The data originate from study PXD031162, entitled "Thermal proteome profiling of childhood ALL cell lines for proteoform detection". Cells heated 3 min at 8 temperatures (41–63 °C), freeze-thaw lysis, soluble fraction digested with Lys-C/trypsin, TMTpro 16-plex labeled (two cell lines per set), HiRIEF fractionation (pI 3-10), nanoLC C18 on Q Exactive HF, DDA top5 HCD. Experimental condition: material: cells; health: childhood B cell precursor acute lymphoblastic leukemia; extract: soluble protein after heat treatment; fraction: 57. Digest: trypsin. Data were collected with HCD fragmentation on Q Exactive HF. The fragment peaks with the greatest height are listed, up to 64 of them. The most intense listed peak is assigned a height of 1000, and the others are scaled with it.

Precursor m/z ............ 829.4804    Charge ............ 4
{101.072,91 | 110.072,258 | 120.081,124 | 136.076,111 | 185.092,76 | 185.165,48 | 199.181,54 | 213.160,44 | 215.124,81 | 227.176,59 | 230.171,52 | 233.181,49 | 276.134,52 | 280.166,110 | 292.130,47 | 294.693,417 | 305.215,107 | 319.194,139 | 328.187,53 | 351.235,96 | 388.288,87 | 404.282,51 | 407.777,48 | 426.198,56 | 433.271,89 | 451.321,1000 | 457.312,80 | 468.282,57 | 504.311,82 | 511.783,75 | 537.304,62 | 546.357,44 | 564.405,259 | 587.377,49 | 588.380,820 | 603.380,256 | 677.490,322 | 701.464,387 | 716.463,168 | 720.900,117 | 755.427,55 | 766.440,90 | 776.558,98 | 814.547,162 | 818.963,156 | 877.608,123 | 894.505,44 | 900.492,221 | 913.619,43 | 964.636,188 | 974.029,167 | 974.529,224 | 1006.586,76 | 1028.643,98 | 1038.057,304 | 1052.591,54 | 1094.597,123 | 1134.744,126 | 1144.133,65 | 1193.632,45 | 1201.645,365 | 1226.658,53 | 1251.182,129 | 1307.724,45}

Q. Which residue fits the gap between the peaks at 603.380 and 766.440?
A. Measured gap 163.060 versus residue mass 163.063: a match to tyrosine (Y).

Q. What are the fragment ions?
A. 451.321 y1 +K(+304.21) | 588.380 y2 +H | 294.693 y2++ | 701.464 y3 +L | 351.235 y3++ | 814.547 y4 +L | 407.777 y4++ | 913.619 y5 +V | 457.312 y5++ | 1028.643 y6 +D | 433.271 b1 +(+304.21)-Q | 504.311 b2 +A | 603.380 b3 +V | 766.440 b4 +Y | 894.505 b5 +Q | 720.900 b9++ | 818.963 b11++ +PV | 900.492 b12++ +Y | 974.029 b13++ +F | 1038.057 b14++ +Q | 1094.597 b15++ +L | 1144.133 b16++ +V | 1201.645 b17++ +D | 1251.182 b18++ +V | 1307.724 b19++ +L | 185.165 internal LV-CO | 199.181 internal LL-CO | 213.160 internal LV | 227.176 internal LL | 276.134 internal FQ | 292.130 internal YQ | 328.187 internal LVD | 101.072 immonium Q | 110.072 immonium H | 120.081 immonium F | 136.076 immonium Y | 305.215 cleaved tag | 974.529 b13++ iso1

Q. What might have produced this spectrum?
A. (+304.21)-QAVYQQVYRPVYFQLVDVLLHK(+304.21)
Chance of being right: 0.99

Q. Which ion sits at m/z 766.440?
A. The identity of the m/z 766.440 peak is b4: the first 4 residues (QAVY), charge 1+.